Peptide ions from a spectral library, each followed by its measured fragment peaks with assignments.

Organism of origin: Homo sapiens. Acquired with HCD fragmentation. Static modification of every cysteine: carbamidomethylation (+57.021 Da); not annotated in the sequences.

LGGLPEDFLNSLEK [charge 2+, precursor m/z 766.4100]
• 120.081, 10 F immonium
• 129.103, 5 y1-18
• 130.086, 1 y1-17
• 136.076, 3
• 139.076, 1
• 143.118, 7 a2
• 147.113, 7 y1
• 169.086, 2
• 169.133, 2
• 171.113, 13 b2
• 173.129, 1 internal-SL-28
• 175.119, 1
• 183.114, 2 internal-SL-18
• 183.149, 2
• 187.108, 22
• 197.128, 4
• 199.107, 5 internal-PE-28
• 200.139, 7 a3
• 201.124, 2 internal-SL
• 207.112, 8
• 215.140, 2
• 217.083, 2
• 226.119, 1
• 227.103, 9 internal-PE
• 228.134, 62 b3
• 229.118, 2
• 230.116, 1
• 233.165, 2 internal-FL-28
• 235.107, 1 internal-DF-28
• 239.176, 2
• 240.134, 1
• 244.092, 1
• 244.164, 2
• 258.145, 2 y2-18
• 261.157, 2 internal-FL
• 263.104, 1 internal-DF
• 276.156, 3 y2
• 288.159, 1
• 288.201, 1
• 310.213, 2
• 313.223, 45 a4
• 341.218, 6 b4
• 342.129, 8 internal-PED
• 361.151, 2
• 361.193, 1
• 371.156, 2
• 389.166, 1
• 389.240, 1 y3
• 395.203, 6
• 407.163, 1
• 409.212, 2
• 410.279, 2
• 416.225, 2
• 455.265, 2
• 460.206, 7
• 474.234, 1
• 475.224, 2
• 476.270, 2 y4
• 489.199, 1 internal-PEDF
• 502.228, 1
• 557.274, 1
• 573.289, 2 y5-17
• 587.292, 1 y10-18^2
• 587.791, 2 y10-17^2
• 590.315, 10 y5
• 596.297, 40 y10^2
• 602.284, 2 internal-PEDFL
• 632.310, 1
• 653.335, 2
• 688.311, 1
• 703.395, 7 y6
• 704.386, 2
• 716.340, 3
• 752.333, 2
• 785.353, 2
• 795.392, 2
• 803.363, 2
• 809.449, 4
• 812.468, 13
• 850.472, 11 y7
• 851.462, 5
• 875.451, 5
• 888.451, 2
• 899.426, 2
• 912.411, 2
• 916.434, 4
• 934.492, 1
• 959.526, 5
• 962.479, 2
• 963.487, 2
• 965.494, 19 y8
• 974.526, 2
• 1045.500, 5
• 1094.535, 11 y9
• 1173.579, 2 y10-18
• 1174.578, 6
• 1191.588, 100 y10
• 1192.336, 2
• 1418.697, 2 y13
• 1419.705, 2 y13 M+1
Conf.: good

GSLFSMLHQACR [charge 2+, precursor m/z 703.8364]
• 101.072, 3 Q immonium
• 102.055, 4
• 104.053, 4 M immonium
• 110.072, 22 H immonium
• 111.226, 2
• 120.081, 55 F immonium
• 127.087, 3
• 127.848, 2
• 129.102, 19
• 129.731, 3
• 130.086, 4
• 133.043, 4 C(cam) immonium
• 136.076, 20
• 143.118, 4
• 145.061, 4 b2
• 147.113, 13
• 155.082, 2
• 159.091, 5
• 165.103, 3
• 171.113, 5
• 173.128, 10 internal-SL-28
• 175.119, 19 y1
• 176.979, 3
• 181.097, 18
• 183.112, 4 internal-SL-18
• 186.087, 4
• 197.129, 4
• 199.108, 3
• 201.123, 20 internal-SL
• 212.140, 3
• 213.160, 3
• 215.140, 3
• 229.118, 14
• 233.165, 5 internal-LF-28
• 235.108, 3 internal-FS
• 235.144, 4
• 237.122, 3
• 240.134, 56 b3-18
• 245.133, 3 internal-ML
• 258.145, 21 b3
• 261.159, 4 internal-LF
• 263.139, 4
• 266.125, 4 internal-HQ
• 284.102, 6
• 288.135, 3
• 301.129, 12
• 303.177, 3
• 320.047, 3
• 335.149, 12 y2
• 336.155, 13
• 348.136, 3
• 355.700, 3
• 377.219, 4
• 388.219, 5
• 406.186, 19 y3
• 440.194, 3
• 458.214, 13 y7^2
• 492.247, 5 b5
• 501.737, 18 y8^2
• 516.236, 3 y4-18
• 517.218, 3 y4-17
• 534.246, 35 y4
• 566.270, 3 y9-18^2
• 575.268, 30 y9^2
• 605.278, 5 b6-18
• 631.807, 12 y10^2
• 671.303, 100 y5
• 673.300, 3
• 675.330, 4 y11^2
• 694.835, 4 prec-18^2
• 695.328, 11 prec-17^2
• 715.368, 3
• 717.352, 3
• 718.362, 4 b7-18
• 734.665, 3
• 747.376, 3
• 748.365, 4
• 763.381, 3
• 784.385, 53 y6
• 818.447, 3
• 834.421, 3
• 861.454, 5
• 862.458, 6
• 864.410, 4
• 866.438, 3
• 887.493, 4
• 915.428, 41 y7
• 934.506, 3
• 1002.459, 83 y8
• 1046.526, 4
• 1047.531, 5
• 1149.528, 41 y9
• 1177.583, 4
Conf.: firm